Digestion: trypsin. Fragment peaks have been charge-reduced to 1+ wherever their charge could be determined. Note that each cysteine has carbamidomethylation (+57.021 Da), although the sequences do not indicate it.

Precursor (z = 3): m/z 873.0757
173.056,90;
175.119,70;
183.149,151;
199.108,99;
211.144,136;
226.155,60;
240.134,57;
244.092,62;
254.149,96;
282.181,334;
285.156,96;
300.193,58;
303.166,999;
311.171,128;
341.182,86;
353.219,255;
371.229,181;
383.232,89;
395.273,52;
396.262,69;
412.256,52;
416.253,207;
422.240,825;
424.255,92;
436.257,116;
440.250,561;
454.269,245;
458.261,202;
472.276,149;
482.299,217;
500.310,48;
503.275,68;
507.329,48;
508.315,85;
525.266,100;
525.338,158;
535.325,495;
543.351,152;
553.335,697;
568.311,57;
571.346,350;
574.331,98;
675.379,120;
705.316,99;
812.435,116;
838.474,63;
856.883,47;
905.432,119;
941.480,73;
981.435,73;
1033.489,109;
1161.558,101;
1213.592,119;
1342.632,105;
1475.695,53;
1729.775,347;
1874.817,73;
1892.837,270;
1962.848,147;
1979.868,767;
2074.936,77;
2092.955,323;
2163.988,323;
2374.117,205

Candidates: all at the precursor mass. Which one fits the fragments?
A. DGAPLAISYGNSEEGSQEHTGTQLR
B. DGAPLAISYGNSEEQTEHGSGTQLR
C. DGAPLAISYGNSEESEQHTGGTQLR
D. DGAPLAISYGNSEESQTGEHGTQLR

Selected: A, DGAPLAISYGNSEEGSQEHTGTQLR. Matched b and y ions per candidate: 16 for A, 13 for B, 13 for C and 13 for D.

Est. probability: 0.99
Identified fragments:
m/z 1979.868: y18+
m/z 1729.775: y16+
m/z 282.181: int(APL)
m/z 2092.955: y19+
m/z 2163.988: y20+
m/z 1892.837: y17+
m/z 353.219: int(APLA)
m/z 482.299: int(PLAIS)
m/z 2374.117: y22+
m/z 1962.848: y18-NH3+
m/z 675.379: y6+
m/z 1213.592: y11+
m/z 812.435: y7+
m/z 1342.632: y12+
m/z 525.266: b6+
m/z 574.331: y5+
m/z 173.056: b2+
m/z 2074.936: y19-H2O+
m/z 941.480: y8+
m/z 1874.817: y17-H2O+
m/z 981.435: y18-H2O++
m/z 175.119: y1+
m/z 244.092: b3+
m/z 856.883: y16-NH3++